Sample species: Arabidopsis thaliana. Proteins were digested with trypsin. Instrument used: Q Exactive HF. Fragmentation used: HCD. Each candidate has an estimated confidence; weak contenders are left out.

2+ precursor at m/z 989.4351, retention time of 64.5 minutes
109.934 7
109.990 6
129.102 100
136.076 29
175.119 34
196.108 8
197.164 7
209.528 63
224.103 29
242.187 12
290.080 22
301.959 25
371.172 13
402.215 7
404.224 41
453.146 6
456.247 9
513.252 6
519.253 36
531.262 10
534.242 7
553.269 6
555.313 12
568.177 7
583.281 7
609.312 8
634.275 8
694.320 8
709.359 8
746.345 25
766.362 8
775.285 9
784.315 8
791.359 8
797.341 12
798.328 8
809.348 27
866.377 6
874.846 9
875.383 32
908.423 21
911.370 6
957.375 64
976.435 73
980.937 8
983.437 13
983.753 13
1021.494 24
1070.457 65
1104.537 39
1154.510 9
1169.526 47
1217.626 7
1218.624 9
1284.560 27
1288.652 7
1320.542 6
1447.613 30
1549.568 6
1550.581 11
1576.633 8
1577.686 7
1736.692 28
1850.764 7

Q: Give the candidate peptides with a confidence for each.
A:
1. KLC[+57.0215]EYDVIC[+57.0215]YDDQTR: 99%

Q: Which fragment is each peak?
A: 175.12: y1+ | 404.22: y3+ | 519.25: y4+ | 634.28: y5+ | 797.34: y6+ | 957.38: y7+ | 1070.46: y8+ | 1169.53: y9+ | 1284.56: y10+ | 1447.61: y11+ | 1576.63: y12+ | 1736.69: y13+ | 242.19: b2+ | 402.22: b3+ | 531.26: b4+ | 694.32: b5+ | 809.35: b6+ | 908.42: b7+ | 1021.49: b8+ | 513.25: b4-H2O+ | 980.94: precursor-NH3++ | 290.08: int C[+57.0215]E | 453.15: int C[+57.0215]EY | 136.08: immonium Y